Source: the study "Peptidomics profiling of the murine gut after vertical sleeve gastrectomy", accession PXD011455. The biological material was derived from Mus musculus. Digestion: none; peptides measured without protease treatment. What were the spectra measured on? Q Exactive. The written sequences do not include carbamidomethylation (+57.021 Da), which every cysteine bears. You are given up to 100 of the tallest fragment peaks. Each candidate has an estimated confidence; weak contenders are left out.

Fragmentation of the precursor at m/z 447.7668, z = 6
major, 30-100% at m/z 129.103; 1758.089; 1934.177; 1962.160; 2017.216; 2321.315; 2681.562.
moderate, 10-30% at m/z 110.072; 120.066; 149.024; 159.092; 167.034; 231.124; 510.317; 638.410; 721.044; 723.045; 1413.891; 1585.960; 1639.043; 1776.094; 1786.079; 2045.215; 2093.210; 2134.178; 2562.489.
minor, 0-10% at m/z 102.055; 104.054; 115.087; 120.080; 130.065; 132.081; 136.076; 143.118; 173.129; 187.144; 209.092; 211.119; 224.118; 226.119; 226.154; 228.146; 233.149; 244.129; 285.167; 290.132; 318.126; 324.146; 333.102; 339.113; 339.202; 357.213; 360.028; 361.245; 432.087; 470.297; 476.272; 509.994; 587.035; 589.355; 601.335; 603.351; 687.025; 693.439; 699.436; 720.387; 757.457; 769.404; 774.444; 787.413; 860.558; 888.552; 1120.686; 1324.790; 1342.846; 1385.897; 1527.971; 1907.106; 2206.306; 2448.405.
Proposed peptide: ARGPKKHLKRVAAPKHWMLDKLT
Estimated probability: 99%
Close rivals: nothing close
Modifications: none | Chemical formula: C122H205N39O27S | Intensity explained: 64% | Bonds covered: 16 of 22 | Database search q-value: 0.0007 | From protein: Small ribosomal subunit protein eS4 (Rps4x, P62702) | Location: 2-24 | Organism: Mus musculus | Precursor neutral mass: 2680.557 Da | Order not fixed by the main ion series: A1-R2, P4-K5, K9-A12, P14-K15
Ions assigned:
y1-H2O 102.06
Imm-M 104.05
Imm-H 110.07
y1 120.07
Imm-W 159.09
b2-NH3 211.12
int PK 226.15
b2 228.15
y2 233.15
int DK 244.13
b3 285.17
int WM-CO 290.13
int WM 318.13
int HW 324.15
int VAAP 339.20
int LDK 357.21
y3 361.25
int LDKL 470.30
y4 476.27
b5 510.32
y5 589.36
b6 638.41
y6 720.39
b7-H2O 757.46
b20+++ 774.44
a8 860.56
b8 888.55
b12 1342.85
a13 1385.90
b13 1413.89
b15 1639.04
b16-H2O 1758.09
b16 1776.09
y16 1907.11
a17 1934.18
b17 1962.16
b18 2093.21
b19 2206.31
b20 2321.32
b22 2562.49
precursor 2681.56